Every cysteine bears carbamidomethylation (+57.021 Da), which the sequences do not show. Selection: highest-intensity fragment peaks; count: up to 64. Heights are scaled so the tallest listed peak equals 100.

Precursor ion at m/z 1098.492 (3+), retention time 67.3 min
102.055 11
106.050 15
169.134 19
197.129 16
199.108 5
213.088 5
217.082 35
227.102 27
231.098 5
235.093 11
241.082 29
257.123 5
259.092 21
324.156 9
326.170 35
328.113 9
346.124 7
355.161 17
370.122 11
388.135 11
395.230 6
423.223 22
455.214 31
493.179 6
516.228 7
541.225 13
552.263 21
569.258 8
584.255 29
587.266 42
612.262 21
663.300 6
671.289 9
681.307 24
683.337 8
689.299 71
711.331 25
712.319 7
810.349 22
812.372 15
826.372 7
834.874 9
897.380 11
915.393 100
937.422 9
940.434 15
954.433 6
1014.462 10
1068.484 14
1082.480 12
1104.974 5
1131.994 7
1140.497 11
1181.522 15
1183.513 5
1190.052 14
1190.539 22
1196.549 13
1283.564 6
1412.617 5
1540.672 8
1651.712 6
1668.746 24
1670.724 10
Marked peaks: 915.39: y8+, 689.30: y6+, 587.27: b5+, 217.08: y2-H2O+, 326.17: internal-VPE, 455.21: internal-EPVE, 241.08: internal-EE-H2O, 584.26: internal-PVEEE, 227.10: internal-PE, 1668.75: b14+, 681.31: internal-PEPVEE, 423.22: internal-VPEP, 552.26: internal-PEPVE, 612.26: internal-PEQGEA, 259.09: internal-EE, 169.13: internal-VP-CO, 355.16: internal-QPE, 197.13: internal-VP, 940.43: b8+, 1181.52: b21-NH3++, 812.37: b7+, 106.05: y1+, 1190.05: b21++, 1068.48: b9+, 541.23: internal-PEQGE, 1196.55: b10+, 235.09: y2+, 370.12: internal-EEE-H2O, 102.06: Imm-E, 388.14: internal-EEE, 897.38: y8-H2O+, 1140.50: b20++, 1014.46: y9+, 671.29: y6-H2O+, 324.16: internal-PEP, 834.87: b14++, 569.26: b5-H2O+, 1540.67: b13+, 346.12: y3-H2O+, 826.37: b14-NH3++, 516.23: b4+, 1131.99: b20-NH3++, 493.18: y4+, 1283.56: b11+, 1651.71: b14-NH3+, 1412.62: b12+, 1104.97: b19++, 199.11: internal-PE-CO, 257.12: internal-QQ, 231.10: internal-EE-CO
Best candidate: KEEEAPQQQQSEQQPEQGEAVPEPVEEES
How sure: almost certain
PTMs: none
Elemental formula: C135H209N37O59
Calculated monoisotopic mass: 3292.4491 Da
Measured neutral mass: 3292.454 Da

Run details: Digestion enzyme: trypsin. Precursors were fragmented using HCD.